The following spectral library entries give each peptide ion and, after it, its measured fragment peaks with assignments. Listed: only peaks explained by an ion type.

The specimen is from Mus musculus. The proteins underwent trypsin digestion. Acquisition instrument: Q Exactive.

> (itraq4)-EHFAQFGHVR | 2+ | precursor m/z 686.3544
110.071 69 immonium H
145.108 82 tag ion
158.092 21 y1-NH3
175.119 100 y1
246.156 39 a1
274.152 28 b1
394.220 14 y3-NH3
411.213 30 b2
468.266 19 y4
615.335 27 y5
677.352 15 parent-H2O++
743.398 30 y6
797.399 12 y7-NH3
814.433 81 y7
943.456 21 b7-H2O
961.498 76 y8
1081.538 12 y9-NH3
1098.555 59 y9
Certainty: almost certain

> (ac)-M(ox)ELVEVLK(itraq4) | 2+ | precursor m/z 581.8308
102.055 9 immonium E
104.053 6 immonium M
145.108 13 tag ion
162.058 6 a1
185.165 5 int LV-CO
190.053 100 b1
201.123 5 int VE-CO
213.160 4 int LV
215.139 11 int EL-CO
225.124 3 int EL-H2O
229.119 14 int VE
243.134 9 int EL
255.098 18 b2-CH4SO
291.215 82 y1
319.096 73 b2
328.186 5 int VEV
342.203 7 int ELV
368.182 4 b3-CH4SO
404.184 12 a3
404.299 67 y2
432.179 30 b3
503.367 29 y3
531.248 8 b4
614.401 15 y4-H2O
632.411 50 y4
731.479 36 y5
844.562 10 y6
973.603 6 y7
Certainty: almost certain